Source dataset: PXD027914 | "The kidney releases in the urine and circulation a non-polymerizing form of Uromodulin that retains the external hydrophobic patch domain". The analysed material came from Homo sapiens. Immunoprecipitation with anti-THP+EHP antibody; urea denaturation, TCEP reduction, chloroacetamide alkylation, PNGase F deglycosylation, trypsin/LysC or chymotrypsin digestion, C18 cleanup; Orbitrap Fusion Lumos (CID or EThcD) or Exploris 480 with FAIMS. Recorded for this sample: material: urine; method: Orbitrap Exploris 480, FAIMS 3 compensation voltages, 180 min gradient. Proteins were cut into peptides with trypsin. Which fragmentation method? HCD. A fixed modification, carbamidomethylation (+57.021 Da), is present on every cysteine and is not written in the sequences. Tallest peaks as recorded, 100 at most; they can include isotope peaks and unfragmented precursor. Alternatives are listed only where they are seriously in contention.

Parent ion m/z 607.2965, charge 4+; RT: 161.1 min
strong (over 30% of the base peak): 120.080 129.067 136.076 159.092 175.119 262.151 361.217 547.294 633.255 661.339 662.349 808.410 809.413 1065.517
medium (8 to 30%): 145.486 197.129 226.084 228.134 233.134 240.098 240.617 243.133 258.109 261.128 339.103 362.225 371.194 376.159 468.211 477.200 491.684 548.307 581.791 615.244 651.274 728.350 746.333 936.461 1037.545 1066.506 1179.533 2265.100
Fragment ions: {"175.119": "y1 +R", "262.151": "y2 +S", "361.217": "y3 +V", "547.294": "y4 +W", "661.339": "y5 +N", "808.410": "y6 +F", "936.461": "y7 +Q", "1065.517": "y8 +E", "1179.533": "y9 +N", "261.128": "b2 +M(+15.99)L", "376.159": "b3 +N(+0.98)", "477.200": "b4 +T", "651.274": "b6 +SS", "197.129": "b2-CH4SO", "633.255": "b6-H2O", "746.333": "b7-H2O", "233.134": "a2", "228.134": "internal-LN", "240.098": "internal-EQ-H2O", "243.133": "internal-LE", "258.109": "internal-EQ", "371.194": "internal-LEQ", "120.080": "F immonium", "159.092": "W immonium", "809.413": "y6+i"}
Top hit: M(+15.99)LN(+0.98)TSSLLEQLNEQFNWVSR [confident]
Mods: oxidation on M1 and deamidation on N3
Monoisotopic mass: 2425.1584 Da
Bonds covered: 13 of 19
Source protein: Clusterin (CLU, P10909)
Residues: 352-371
Organism: Homo sapiens
Observed mass: 2425.157 Da